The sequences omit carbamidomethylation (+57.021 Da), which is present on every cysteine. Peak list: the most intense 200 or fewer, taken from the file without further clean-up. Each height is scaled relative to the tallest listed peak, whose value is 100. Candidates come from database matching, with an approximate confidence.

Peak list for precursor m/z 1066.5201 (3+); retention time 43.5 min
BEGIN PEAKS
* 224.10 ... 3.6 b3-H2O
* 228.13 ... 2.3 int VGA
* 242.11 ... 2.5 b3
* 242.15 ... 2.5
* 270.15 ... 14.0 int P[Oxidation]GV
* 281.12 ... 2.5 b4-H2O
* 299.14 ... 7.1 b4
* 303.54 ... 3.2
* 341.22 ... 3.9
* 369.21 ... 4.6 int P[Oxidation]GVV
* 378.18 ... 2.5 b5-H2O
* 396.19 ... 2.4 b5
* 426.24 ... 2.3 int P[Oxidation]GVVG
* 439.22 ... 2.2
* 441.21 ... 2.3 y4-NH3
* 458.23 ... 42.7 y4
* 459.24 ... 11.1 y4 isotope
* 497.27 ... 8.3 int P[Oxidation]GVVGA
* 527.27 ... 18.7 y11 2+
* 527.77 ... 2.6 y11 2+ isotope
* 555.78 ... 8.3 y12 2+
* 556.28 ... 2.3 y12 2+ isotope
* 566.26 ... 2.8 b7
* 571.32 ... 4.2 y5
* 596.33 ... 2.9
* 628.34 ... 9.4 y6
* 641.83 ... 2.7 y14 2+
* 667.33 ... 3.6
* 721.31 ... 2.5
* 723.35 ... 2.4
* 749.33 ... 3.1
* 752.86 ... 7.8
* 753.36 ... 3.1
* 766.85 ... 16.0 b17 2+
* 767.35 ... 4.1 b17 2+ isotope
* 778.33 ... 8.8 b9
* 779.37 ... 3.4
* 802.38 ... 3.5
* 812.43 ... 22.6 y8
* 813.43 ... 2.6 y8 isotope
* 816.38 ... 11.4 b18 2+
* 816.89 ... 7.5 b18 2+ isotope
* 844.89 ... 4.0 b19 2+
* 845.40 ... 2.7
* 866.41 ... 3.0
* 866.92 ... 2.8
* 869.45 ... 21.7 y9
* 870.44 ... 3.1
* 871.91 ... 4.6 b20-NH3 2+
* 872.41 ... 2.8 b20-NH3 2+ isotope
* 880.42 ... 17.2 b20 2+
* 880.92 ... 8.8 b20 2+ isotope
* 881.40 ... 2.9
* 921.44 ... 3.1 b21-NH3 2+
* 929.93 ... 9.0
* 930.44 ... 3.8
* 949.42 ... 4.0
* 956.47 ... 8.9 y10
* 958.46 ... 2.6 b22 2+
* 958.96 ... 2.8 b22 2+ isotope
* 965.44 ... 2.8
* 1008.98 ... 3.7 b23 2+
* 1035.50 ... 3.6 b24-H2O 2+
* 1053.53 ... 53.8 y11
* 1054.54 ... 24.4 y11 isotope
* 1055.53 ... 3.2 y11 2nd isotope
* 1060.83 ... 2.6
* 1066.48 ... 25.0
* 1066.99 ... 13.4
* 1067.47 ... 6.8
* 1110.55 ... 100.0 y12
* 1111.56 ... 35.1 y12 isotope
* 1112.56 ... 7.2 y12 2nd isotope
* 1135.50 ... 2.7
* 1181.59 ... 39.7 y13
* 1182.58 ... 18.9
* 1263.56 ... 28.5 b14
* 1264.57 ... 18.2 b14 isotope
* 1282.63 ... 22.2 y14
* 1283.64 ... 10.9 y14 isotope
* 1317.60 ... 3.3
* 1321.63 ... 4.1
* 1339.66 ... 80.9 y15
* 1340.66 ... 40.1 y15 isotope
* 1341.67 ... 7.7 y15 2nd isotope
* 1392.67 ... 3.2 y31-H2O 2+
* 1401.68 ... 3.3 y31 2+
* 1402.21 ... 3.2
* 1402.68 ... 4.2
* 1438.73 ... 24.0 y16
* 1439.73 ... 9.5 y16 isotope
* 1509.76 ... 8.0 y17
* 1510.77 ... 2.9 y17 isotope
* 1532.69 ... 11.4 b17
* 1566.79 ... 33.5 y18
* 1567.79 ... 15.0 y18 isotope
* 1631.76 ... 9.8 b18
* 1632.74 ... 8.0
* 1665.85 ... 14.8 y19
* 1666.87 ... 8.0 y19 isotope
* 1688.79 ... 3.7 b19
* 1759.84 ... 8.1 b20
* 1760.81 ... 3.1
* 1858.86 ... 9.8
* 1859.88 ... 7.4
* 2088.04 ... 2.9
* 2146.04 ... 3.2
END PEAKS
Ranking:
1) GPSGPP[Oxidation]GPDGNKGEP[Oxidation]GVVGAVGTAGPSGPSGLPGER (70%)
2) other (30%)
Measured neutral mass: 3196.538 Da

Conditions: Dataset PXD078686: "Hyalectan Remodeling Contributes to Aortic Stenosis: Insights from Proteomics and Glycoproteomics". The sample material stems from Homo sapiens. Sample conditions: material: aortic valve leaflet; extract: 4 M guanidine hydrochloride extract (core matrisome), deglycosylated. The protease used was trypsin. Note that the data were acquired on Q Exactive HF with HCD fragmentation.